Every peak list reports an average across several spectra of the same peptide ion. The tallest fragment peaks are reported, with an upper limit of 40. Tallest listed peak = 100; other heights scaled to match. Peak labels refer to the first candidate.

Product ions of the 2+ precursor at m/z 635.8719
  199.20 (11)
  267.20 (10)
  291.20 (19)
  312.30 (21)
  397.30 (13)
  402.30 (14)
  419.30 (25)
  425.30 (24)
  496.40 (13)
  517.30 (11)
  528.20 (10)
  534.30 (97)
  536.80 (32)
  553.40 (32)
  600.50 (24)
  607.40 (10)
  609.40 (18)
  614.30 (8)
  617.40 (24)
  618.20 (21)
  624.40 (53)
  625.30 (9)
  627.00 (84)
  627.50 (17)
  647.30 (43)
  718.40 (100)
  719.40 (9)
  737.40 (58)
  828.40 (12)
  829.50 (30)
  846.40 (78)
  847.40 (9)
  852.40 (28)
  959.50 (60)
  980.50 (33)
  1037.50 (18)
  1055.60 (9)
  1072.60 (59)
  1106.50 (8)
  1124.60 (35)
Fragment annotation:
  291.20 y_3
  419.30 y_4
  534.30 y_5
  647.30 y_6
  718.40 y_7
  846.40 y_8
  959.50 y_9
  1072.60 y_10
  536.80 y_10++
  199.20 b_2
  312.30 b_3
  425.30 b_4
  553.40 b_5
  624.40 b_6
  737.40 b_7
  852.40 b_8
  980.50 b_9
  1037.50 b_10
  1124.60 b_11
  517.30 y_5-NH3
  828.40 y_8-H2O
  1055.60 y_10-NH3
  607.40 b_6-NH3
  1106.50 b_11-H2O
  397.30 a_4
  627.00 precursor-H2O++
  625.30 b_6 13C
  719.40 y_7 13C
  847.40 y_8 13C
Candidates:
  VVILQAIDQGSK | 99%
Mods: none
Chemical formula: C56H99N15O18
Explained intensity: 84%
From protein: Large ribosomal subunit protein eL27A (rpl2701, O14388)
Taxon: Schizosaccharomyces pombe

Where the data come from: The analysed material came from Schizosaccharomyces pombe. Acquired with CID fragmentation. Fragments were measured at unit resolution, so match them within 0.5 m/z.